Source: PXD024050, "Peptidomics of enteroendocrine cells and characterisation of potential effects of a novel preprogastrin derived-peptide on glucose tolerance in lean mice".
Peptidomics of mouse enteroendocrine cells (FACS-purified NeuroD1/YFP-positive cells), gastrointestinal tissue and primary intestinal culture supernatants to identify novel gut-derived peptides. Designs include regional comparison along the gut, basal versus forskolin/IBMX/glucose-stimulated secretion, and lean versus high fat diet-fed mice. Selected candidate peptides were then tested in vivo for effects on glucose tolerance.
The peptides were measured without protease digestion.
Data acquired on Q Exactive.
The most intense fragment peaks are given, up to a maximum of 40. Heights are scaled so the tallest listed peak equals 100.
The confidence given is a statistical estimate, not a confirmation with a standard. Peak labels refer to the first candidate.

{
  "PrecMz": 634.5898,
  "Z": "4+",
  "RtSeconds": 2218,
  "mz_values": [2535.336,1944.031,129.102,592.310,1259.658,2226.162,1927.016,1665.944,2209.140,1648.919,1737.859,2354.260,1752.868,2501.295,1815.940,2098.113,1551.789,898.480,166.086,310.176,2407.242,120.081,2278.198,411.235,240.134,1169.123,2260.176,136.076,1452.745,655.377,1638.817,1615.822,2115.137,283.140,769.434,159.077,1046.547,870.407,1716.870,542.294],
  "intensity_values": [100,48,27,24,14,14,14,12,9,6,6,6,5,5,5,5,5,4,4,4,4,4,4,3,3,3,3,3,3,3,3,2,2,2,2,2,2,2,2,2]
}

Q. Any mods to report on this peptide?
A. The answer is no.

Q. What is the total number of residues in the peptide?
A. Number of residues: 21.

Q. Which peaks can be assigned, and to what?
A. p = 2535.336, b16 = 1944.031, y5 = 592.310, b19 = 2226.162, b16-17 = 1927.016, b14 = 1665.944, b19-17 = 2209.140, b14-17 = 1648.919, b20 = 2354.260, y14 = 1752.868, b18 = 2098.113, y2 = 310.176, y20 = 2407.242, Imm-F = 120.081, y19 = 2278.198, internal PGQK = 411.235, b2-18 = 240.134, b20-17(2+) = 1169.123, y19-18 = 2260.176, Imm-Y = 136.076, b6 = 655.377, internal PGQ = 283.140, b13(2+) = 769.434, y7 = 870.407, b5 = 542.294

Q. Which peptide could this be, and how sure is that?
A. KEQGVLKDFLKNHKYDPGQKY - very strong

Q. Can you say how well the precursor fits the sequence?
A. Calculated m/z: 634.5893; error: +0.8 ppm.

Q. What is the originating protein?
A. Gastricsin (Pgc, Q9D7R7), residues 34 to 54.